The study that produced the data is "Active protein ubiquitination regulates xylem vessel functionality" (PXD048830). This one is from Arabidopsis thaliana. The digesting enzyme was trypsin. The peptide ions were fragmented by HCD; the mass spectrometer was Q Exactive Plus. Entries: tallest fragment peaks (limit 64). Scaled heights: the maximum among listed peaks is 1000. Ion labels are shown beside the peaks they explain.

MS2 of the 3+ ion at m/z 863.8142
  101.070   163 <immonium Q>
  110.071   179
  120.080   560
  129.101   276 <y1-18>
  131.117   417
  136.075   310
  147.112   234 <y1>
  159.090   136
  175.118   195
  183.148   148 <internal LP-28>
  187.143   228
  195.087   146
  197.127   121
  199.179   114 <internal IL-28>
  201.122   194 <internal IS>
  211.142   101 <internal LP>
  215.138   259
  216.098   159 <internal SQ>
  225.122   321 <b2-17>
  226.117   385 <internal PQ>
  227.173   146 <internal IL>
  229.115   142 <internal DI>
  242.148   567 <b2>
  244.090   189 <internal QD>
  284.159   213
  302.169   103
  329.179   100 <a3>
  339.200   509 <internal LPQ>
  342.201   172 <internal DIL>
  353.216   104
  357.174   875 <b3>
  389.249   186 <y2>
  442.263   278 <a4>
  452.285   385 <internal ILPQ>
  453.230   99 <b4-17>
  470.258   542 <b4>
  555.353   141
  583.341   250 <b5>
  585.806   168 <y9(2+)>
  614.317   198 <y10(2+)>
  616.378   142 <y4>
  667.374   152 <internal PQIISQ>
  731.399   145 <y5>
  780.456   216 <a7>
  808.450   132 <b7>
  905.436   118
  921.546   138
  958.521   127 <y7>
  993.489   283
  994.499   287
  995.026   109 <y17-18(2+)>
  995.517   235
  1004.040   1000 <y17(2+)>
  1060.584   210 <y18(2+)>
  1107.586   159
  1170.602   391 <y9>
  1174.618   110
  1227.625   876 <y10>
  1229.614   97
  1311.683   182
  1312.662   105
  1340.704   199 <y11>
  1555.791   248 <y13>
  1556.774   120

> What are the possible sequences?
LQDILPQIISQLGPDNLDNLK[GG]K [99%]

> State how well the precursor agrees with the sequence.
The computed m/z is 863.8131; the error is therefore +1.3 ppm.